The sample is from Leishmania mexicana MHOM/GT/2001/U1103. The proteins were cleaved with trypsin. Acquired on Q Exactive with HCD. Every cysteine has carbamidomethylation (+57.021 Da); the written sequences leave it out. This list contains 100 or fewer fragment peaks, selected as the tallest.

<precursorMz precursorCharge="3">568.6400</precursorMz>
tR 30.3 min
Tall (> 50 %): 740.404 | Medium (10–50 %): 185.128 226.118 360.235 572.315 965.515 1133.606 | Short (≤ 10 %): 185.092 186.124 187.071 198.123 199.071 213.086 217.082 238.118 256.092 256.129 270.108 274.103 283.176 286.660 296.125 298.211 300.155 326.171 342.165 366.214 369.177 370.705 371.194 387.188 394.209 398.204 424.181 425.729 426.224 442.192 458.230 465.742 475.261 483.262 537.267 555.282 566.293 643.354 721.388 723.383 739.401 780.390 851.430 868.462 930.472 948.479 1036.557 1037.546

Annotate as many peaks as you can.
y3 360.24 | y4 475.26 | y5 572.32 | y5²⁺ 286.66 | y6 643.35 | y7 740.40 | y7²⁺ 370.71 | y8 868.46 | y9 965.52 | y9²⁺ 483.26 | y10 1036.56 | y11 1133.61 | b2 185.13 | b3 298.21 | b8 739.40 | y4-NH3 458.23 | y5-NH3 555.28 | y7-NH3 723.38 | y8-NH3 851.43 | y8-H2O²⁺ 425.73 | y8-NH3²⁺ 426.22 | b8-H2O 721.39 | SP internal 185.09 | GK internal 186.12 | GE internal 187.07 | PQ-CO internal 198.12 | ES-H2O internal 199.07 | PD internal 213.09 | ES internal 217.08 | PQ internal 226.12 | SPA-H2O internal 238.12 | GES-H2O internal 256.09 | SPA internal 256.13 | PDG internal 270.11 | GES internal 274.10 | LGE internal 300.16 | LGES internal 387.19 | PAPQ internal 394.21 | PDGK internal 398.20 | PAPDGK internal 566.29

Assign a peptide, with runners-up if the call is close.
AILGESPAPQPAPDGKR
Chance of being right: 99%

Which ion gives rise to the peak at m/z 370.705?
Assignment for m/z 370.705: y7²⁺, i.e. the last 7 residues (PAPDGKR), charge 2+.

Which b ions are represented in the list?
b2, b3 and b8.